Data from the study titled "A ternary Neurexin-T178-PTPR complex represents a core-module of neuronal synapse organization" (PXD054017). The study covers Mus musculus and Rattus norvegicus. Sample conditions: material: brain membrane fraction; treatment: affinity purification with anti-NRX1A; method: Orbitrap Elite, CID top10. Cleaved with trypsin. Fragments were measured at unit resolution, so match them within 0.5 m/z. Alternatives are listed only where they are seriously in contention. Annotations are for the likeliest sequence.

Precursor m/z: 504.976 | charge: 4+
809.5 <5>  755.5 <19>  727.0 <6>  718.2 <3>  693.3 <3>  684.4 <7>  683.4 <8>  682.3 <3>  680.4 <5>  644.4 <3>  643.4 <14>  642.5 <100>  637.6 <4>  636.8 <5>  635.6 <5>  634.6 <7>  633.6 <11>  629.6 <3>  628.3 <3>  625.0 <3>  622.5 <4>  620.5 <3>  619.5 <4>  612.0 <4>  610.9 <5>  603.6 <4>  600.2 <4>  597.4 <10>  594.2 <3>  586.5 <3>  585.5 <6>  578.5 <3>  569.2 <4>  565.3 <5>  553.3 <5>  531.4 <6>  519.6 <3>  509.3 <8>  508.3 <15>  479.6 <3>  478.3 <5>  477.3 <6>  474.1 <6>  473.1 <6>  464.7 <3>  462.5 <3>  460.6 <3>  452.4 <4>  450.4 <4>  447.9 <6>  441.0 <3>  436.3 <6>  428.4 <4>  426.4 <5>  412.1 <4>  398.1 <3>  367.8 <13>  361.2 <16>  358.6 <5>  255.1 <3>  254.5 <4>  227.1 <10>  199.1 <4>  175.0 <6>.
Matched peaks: y1+ +R = 175.0 | y3+ +AD = 361.2 | y4+ +F = 508.3 | y6++ +PE = 367.8 | b4+ = 436.3 | b5+ +E = 565.3 | b6+ +D = 680.4 | b11++ = 642.5 | b13++ +PE = 755.5 | b11-H2O++ = 633.6
Best hit: AHNIEDDSRMNPEFADR - 99%
Molecular formula: C82H125N27O31S
Monoisotopic mass: 2015.8756 Da
Backbone bonds with an ion: 7 of 16
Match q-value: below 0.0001
Precursor neutral mass: 2015.875 Da